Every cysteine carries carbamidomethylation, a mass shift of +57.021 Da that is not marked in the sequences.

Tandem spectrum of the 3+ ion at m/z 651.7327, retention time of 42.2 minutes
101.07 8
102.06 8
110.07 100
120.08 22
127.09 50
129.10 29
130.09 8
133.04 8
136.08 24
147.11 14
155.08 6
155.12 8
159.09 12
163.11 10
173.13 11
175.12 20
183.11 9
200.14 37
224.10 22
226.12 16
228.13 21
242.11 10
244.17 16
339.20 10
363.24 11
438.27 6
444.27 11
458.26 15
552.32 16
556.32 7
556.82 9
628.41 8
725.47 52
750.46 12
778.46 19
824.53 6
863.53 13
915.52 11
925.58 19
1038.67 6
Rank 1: NLSPRPIHLTVPQLVLR - 99%
PTMs: none; Elemental formula: C89H153N27O22; Calculated monoisotopic mass: 1952.1683 Da; Explained intensity: 58%; Bond coverage: 8 of 16; Taxon: Equus caballus; Observed mass: 1952.176 Da; Residues whose order the peaks leave open: N1-L2, S3-I7, Q13-L16
Fragment assignments: {"y1": 175.12, "y5": 628.41, "y6": 725.47, "y6^2": 363.24, "y7": 824.53, "y8": 925.58, "y9": 1038.67, "y15^2": 863.53, "b2": 228.13, "b7": 778.46, "b8": 915.52, "b8^2": 458.26, "b10-H2O^2": 556.32, "a2": 200.14, "a7": 750.46, "internal PQ": 226.12, "internal PQL": 339.20, "internal VPQL": 438.27, "Imm-Q": 101.07, "Imm-H": 110.07, "b10-H2O^2 iso1": 556.82}

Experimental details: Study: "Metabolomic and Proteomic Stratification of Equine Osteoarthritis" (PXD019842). The sample analysed here came from Equus caballus. Conditions of this sample: material: synovial fluid; extract: native (no depletion). The digest was prepared with trypsin. The mass spectrometer was Q Exactive.